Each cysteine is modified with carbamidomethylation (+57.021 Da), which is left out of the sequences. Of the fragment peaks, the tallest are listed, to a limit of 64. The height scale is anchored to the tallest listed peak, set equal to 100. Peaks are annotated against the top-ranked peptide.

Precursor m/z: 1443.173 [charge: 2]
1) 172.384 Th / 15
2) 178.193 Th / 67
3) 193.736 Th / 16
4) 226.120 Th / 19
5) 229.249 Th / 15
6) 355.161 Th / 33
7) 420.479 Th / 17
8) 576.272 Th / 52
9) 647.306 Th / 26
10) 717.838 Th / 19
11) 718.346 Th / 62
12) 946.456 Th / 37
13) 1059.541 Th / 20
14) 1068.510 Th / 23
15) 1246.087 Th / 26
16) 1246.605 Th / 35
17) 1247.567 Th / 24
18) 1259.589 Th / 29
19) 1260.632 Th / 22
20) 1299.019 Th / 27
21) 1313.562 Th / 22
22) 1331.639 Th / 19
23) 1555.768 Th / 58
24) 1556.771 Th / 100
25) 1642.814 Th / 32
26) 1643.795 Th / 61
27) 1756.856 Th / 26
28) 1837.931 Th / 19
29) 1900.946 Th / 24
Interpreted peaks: {"y6+": 576.272, "y7+ +A": 647.306, "y8+ +A": 718.346, "y10+ +EV": 946.456, "y11+ +I": 1059.541, "y16+": 1556.771, "y17+ +S": 1643.795, "y18+ +L": 1756.856, "y20+ +GS": 1900.946, "b3-H2O+": 226.120, "b4-H2O+": 355.161}
Peptide candidates: {"VSGEPQQSGDGSLSPQ[Deamidated]AEAIEVAAGESAGR": "outside chance"}
Neutral mass: 2884.331 Da

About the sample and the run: Organism of origin: Homo sapiens. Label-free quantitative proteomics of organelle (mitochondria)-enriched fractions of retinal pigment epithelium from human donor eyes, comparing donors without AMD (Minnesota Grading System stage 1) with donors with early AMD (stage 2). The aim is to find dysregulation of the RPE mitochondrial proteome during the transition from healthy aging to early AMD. Conditions of this sample: material: retinal pigment epithelium, organelle-enriched fraction; clinical group: early AMD (Minnesota Grading System stage 2). Digestion protease: trypsin. Data were collected on Orbitrap Fusion Lumos.